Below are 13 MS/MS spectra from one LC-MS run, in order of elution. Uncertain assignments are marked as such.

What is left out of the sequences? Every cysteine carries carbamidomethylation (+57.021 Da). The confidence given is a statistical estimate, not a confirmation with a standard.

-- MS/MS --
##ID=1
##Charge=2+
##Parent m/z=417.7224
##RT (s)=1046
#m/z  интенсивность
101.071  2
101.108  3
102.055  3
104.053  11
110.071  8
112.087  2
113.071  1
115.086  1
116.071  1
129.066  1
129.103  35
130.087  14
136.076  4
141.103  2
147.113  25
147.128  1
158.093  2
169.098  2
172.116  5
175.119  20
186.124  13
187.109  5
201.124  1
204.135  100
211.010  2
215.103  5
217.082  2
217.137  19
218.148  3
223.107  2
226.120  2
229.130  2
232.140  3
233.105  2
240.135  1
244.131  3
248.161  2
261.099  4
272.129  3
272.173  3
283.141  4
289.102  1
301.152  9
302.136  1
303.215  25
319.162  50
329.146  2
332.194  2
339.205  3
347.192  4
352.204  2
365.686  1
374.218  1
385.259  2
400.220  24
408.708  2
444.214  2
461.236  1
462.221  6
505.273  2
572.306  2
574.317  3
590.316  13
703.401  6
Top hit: unassigned

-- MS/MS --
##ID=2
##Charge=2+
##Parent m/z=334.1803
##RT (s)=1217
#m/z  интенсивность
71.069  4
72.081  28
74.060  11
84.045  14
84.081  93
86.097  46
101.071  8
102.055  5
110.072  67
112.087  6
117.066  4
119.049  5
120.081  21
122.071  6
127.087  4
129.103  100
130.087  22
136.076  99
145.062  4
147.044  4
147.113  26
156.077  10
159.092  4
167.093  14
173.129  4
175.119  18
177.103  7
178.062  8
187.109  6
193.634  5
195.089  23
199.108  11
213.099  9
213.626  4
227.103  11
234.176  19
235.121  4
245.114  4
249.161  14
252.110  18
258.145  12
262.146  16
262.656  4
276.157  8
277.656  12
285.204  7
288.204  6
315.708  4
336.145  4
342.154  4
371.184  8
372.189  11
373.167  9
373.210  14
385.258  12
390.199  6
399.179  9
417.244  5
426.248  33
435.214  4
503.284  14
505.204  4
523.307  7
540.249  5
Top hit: no peptide assigned

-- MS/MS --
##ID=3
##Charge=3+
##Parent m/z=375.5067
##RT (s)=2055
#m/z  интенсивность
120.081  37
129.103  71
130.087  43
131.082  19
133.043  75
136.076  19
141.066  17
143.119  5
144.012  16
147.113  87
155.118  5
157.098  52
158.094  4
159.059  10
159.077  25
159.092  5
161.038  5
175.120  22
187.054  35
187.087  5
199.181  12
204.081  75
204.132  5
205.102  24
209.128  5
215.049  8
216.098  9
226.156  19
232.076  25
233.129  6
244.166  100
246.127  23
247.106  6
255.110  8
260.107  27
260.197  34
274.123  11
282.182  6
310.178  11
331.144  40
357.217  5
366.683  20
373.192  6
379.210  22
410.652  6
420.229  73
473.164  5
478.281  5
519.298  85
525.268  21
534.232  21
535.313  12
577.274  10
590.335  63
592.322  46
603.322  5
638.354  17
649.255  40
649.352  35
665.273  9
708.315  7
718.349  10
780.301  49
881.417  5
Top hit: unidentified

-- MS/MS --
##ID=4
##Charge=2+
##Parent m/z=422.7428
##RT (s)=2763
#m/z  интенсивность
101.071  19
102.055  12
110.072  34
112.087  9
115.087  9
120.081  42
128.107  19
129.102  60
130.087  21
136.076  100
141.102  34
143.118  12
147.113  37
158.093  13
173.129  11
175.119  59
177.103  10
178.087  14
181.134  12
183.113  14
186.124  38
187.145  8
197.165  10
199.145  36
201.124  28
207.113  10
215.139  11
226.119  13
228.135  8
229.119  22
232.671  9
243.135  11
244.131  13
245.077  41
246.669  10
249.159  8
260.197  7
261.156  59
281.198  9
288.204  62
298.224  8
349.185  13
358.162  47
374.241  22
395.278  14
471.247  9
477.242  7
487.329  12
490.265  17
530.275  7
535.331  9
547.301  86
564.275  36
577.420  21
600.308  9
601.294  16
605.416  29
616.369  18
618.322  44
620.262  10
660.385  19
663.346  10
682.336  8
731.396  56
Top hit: IDELINK - probable
Mass error: +1.0 ppm
From protein: Serpin domain-containing protein (100272177, A0A8R2LZA9)
Residues whose order the peaks leave open: none
Assignments:
ion	m/z
imm. E	102.055
y1-H2O	129.102
y1-NH3	130.087
y1	147.113
a2	201.124
b2	229.119
y2-NH3	244.131
y2	261.156
b3	358.162
y3	374.241
b4	471.247
y4	487.329
y5	616.369
y6	731.396

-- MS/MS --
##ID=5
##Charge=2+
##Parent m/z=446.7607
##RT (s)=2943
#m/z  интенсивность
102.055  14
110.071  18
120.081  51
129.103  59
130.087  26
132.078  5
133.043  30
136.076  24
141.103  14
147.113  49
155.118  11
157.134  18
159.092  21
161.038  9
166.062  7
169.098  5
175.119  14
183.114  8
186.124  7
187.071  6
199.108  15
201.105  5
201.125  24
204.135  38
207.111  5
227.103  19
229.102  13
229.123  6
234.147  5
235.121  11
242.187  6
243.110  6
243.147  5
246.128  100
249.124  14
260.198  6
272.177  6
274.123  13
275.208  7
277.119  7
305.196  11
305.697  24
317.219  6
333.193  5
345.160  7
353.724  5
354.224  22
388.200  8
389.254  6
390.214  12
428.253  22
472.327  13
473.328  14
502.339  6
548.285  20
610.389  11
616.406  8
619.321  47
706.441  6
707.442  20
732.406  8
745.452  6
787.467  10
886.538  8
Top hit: no peptide assigned
Several fragments fit a peptide of similar m/z: CLATGWGK, 2+, precursor 446.72. Ions: y1 147.113, y2 204.135, b2 274.123, b3 345.160, y3 390.214, y5 548.285, y6 619.321, y7 732.406

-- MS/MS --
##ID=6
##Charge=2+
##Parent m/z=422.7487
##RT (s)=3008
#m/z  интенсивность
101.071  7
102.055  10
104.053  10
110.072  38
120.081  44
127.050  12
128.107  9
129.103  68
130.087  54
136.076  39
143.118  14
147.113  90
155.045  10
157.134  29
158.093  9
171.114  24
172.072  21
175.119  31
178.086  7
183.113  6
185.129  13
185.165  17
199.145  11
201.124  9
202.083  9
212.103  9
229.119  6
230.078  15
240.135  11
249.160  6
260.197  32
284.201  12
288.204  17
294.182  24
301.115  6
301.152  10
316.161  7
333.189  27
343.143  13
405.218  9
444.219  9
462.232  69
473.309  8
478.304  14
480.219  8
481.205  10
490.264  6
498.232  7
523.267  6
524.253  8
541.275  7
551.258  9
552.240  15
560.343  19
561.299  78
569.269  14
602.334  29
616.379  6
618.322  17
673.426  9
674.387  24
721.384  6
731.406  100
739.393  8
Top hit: LGLVETGR - probable
Mass error: +1.7 ppm
From protein: Uncharacterized protein (101737137, A0A8R2AHT3)
Residues whose order the peaks leave open: T6-G7
Assignments:
ion	m/z
imm. E	102.055
a2	143.118
y1-NH3	158.093
b2	171.114
y1	175.119
b3	284.201
y3-NH3	316.161
y3	333.189
y4-H2O	444.219
y4	462.232
y5	561.299
y6	674.387
y7	731.406

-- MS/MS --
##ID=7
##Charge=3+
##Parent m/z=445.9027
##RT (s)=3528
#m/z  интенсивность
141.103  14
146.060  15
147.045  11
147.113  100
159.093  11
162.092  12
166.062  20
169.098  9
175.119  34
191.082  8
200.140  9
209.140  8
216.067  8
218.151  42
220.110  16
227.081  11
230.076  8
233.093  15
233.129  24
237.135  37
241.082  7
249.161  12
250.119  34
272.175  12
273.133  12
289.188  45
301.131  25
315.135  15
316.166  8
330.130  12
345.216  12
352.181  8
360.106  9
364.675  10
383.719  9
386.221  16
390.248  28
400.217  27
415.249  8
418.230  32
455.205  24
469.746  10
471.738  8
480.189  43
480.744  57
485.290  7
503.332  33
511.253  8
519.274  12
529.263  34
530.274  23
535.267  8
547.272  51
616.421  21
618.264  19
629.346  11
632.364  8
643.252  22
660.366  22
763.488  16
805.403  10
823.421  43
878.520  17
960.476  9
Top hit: VNDEDFLISKR - probable
Mass error: +2.4 ppm
Residues whose order the peaks leave open: V1-E4, S9-K10
Assignments:
ion	m/z
y1	175.119
y3	390.248
y4	503.332
y5	616.421
y6	763.488
y7	878.520

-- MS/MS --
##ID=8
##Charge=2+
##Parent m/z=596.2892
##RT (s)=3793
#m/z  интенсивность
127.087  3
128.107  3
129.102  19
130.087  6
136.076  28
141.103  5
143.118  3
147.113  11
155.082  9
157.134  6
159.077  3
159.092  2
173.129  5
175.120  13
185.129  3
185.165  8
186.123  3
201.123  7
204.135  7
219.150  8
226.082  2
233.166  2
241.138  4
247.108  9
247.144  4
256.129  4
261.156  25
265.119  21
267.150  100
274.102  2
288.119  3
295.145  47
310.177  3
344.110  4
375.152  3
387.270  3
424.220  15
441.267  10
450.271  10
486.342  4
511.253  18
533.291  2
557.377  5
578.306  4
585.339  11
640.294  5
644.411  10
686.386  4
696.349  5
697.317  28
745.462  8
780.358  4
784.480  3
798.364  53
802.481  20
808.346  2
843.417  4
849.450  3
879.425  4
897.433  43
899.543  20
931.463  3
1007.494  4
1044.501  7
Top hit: no confident match
Several fragments fit a peptide of similar m/z: EYPGTSAVLVR, 2+, precursor 596.32. Ions: y1 175.120, y3 387.270, y4 486.342, y5 557.377, y6 644.411, y7 745.462, y8 802.481

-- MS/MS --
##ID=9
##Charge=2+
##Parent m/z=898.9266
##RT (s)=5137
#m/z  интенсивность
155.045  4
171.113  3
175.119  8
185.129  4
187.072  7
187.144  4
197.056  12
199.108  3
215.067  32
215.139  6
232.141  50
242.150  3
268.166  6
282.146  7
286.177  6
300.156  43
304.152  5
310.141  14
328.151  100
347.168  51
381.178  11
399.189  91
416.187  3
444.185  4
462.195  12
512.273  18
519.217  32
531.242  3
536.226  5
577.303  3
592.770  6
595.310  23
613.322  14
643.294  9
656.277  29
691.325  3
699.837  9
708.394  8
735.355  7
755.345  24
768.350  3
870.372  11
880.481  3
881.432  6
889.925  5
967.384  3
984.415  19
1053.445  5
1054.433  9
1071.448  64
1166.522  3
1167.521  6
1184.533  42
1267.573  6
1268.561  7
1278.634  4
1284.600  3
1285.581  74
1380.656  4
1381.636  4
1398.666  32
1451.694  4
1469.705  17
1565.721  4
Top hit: unassigned

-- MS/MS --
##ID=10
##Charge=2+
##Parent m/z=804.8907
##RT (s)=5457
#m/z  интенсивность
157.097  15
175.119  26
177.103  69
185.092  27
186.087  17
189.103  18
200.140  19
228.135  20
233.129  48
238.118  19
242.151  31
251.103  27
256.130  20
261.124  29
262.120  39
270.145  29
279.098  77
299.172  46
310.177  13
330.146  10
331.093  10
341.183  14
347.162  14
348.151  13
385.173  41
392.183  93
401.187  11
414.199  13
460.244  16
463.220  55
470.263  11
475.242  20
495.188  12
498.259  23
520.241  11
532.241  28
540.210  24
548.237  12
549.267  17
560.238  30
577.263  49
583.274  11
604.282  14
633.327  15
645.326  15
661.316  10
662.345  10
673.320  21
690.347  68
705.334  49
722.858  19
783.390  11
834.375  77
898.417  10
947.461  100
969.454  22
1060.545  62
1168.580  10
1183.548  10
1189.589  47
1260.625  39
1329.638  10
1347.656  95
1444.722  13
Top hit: unknown
Several fragments fit a peptide of similar m/z: YPSAELLETEWNR, 2+, precursor 804.39. Ions: y1 175.119, b2 261.124, y3 475.242, b5 548.237, y4 604.282, b6 661.316, y5 705.334, y6 834.375, y7 947.461, y8 1060.545, y9 1189.589, y10 1260.625, y11 1347.656

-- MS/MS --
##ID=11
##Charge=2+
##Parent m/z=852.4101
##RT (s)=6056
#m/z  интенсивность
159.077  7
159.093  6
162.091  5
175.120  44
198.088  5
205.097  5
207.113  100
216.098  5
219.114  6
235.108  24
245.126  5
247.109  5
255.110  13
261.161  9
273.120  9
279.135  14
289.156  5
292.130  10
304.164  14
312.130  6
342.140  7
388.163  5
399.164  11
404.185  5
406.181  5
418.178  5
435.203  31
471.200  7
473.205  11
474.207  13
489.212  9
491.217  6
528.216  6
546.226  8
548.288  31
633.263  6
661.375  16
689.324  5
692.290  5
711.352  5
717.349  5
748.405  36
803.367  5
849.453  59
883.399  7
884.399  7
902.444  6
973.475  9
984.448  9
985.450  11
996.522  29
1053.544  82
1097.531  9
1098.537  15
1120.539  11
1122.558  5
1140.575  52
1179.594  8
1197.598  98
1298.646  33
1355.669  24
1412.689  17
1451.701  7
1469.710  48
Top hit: unidentified

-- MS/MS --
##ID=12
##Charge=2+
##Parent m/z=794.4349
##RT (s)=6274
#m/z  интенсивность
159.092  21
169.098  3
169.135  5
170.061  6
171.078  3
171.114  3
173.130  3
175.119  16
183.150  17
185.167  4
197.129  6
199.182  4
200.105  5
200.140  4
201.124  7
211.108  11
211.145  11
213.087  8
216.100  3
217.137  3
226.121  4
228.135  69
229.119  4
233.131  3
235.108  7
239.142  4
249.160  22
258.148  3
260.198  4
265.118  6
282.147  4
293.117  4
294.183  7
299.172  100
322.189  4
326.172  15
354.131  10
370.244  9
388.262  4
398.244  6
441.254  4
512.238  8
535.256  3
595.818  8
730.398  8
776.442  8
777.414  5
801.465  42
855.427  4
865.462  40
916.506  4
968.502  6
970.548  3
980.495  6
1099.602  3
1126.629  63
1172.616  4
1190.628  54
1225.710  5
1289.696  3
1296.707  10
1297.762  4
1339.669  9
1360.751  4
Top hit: VQAVPIDPM(ox)SFVLR - probable
Mass error: +3.9 ppm
From protein: Uncharacterized protein (A0A8R2LVC1)
Residues whose order the peaks leave open: V1-Q2, P5-I6, P8-L13
Assignments:
ion	m/z
internal VP-CO	169.135
internal AV	171.114
y1	175.119
internal PI-CO	183.150
internal VP	197.129
internal QA	200.105
a2	200.140
internal ID-CO	201.124
b2-NH3	211.108
internal PI	211.145
internal DP	213.087
b2	228.135
internal ID	229.119
internal SF	235.108
b3-NH3	282.147
b3	299.172
internal PID	326.172
y3-NH3	370.244
b4	398.244
y10++	595.818
y7-CH4SO	801.465
y7	865.462
y8	980.495
y10-CH4SO	1126.629
y10-H2O	1172.616
y10	1190.628
y11	1289.696

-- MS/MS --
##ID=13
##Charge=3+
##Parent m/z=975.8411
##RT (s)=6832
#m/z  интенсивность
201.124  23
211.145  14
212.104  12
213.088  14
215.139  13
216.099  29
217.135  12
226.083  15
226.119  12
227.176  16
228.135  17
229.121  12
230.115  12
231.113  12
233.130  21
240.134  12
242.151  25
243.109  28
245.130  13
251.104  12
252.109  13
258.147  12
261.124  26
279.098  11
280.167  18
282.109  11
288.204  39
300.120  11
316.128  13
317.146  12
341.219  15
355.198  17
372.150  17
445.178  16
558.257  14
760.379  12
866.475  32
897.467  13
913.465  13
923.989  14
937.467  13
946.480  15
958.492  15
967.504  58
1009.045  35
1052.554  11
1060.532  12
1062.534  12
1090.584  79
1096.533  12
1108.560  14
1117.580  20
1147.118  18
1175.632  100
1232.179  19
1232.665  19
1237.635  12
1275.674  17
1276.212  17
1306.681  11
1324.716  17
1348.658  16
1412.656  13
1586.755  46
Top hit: YDPSIGIYGLDFYVVLGRPGFNVAHR - probable
Mass error: +1.4 ppm
From protein: Ribosomal protein L11 (RpL11, Q5UAS8)
Residues whose order the peaks leave open: Y1-D2, G9-L10, F12-R18, P19-R26
Assignments:
ion	m/z
y4-NH3++	233.130
internal SIG-H2O	240.134
a2	251.104
internal SIG	258.147
b2	279.098
internal DPS-H2O	282.109
internal DPS	300.120
internal PSIG	355.198
b4-H2O	445.178
b5-H2O	558.257
y15++	866.475
y8	897.467
y16++	923.989
y18++	1009.045
y19++	1090.584
y20++	1147.118
y21++	1175.632
y22++	1232.179
y23++	1275.674

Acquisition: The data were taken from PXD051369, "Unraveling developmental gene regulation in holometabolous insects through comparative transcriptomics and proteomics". Sampled organism(s): Bombyx mori. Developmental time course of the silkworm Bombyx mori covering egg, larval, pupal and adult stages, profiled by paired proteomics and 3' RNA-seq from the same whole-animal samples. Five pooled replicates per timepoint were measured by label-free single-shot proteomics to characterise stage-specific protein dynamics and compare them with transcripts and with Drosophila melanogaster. The sample: material: whole animal; time: pupa, day 3 post-pupation; stage: pupa. The peptides result from digestion with trypsin. Fragmentation: HCD; instrument: Orbitrap Exploris 480.